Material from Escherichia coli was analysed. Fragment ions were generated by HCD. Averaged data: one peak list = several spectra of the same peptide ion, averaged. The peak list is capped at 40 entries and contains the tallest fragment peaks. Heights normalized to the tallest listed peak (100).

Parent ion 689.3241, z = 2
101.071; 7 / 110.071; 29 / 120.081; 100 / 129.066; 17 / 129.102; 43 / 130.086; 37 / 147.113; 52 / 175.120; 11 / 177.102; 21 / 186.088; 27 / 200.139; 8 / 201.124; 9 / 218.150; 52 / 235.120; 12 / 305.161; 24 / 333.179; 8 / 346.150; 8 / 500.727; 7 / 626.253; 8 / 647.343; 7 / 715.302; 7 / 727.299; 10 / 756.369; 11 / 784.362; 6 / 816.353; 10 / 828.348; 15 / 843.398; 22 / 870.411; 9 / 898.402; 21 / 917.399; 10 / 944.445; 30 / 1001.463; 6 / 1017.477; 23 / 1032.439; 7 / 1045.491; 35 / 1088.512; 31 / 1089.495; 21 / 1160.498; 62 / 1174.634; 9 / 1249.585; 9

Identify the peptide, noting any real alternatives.
AGGFTTGGLNFDAK with a sodium ion in place of a proton (+21.982 Da); the site is not settled, very high, 99%

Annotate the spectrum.
a2	101.071
F immonium	120.081
b2	129.066
y1-18	129.102
y1-17	130.086
y1	147.113
b3	186.088
y2-18	200.139
y2-17	201.124
y2	218.150
y8	843.398
y9	944.445
y10	1045.491
b12	1160.498
y12	1249.585